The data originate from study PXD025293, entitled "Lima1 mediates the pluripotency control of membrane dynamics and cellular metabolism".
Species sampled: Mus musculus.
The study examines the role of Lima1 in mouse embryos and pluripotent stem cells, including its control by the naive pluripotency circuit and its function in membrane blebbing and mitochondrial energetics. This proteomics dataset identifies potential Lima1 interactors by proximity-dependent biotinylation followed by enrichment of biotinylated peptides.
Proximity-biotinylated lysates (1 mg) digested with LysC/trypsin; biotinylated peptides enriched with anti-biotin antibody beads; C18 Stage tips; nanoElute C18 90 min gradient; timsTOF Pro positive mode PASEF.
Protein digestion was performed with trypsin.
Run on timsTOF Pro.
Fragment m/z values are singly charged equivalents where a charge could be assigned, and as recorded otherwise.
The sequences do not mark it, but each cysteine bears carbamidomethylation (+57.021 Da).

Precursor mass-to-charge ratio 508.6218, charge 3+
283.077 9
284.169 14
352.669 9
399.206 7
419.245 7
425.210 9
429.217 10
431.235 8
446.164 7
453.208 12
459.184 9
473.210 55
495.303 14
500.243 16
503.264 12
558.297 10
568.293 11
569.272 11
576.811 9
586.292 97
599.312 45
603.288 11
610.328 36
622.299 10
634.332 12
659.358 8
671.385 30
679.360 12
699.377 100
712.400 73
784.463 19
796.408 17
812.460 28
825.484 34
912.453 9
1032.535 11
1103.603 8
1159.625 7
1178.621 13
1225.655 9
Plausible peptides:
- RNSDLLLLVDTHK 99%
Modifications: none
Protein match: Protein GOLM2 (Golm2, Q6P2L7)
Protein's organism: Mus musculus
Observed mass: 1522.844 Da
Residues the ladder does not order: R1-D4, D10-T11, H12-K13
Interpreted peaks: 284.169 -> y2, 500.243 -> y4, 599.312 -> y5, 712.400 -> y6, 825.484 -> y7, 473.210 -> b4, 586.292 -> b5, 699.377 -> b6, 812.460 -> b7, 569.272 -> b5-NH3, 558.297 -> a5, 671.385 -> a6, 784.463 -> a7, 453.208 -> internal-VDTH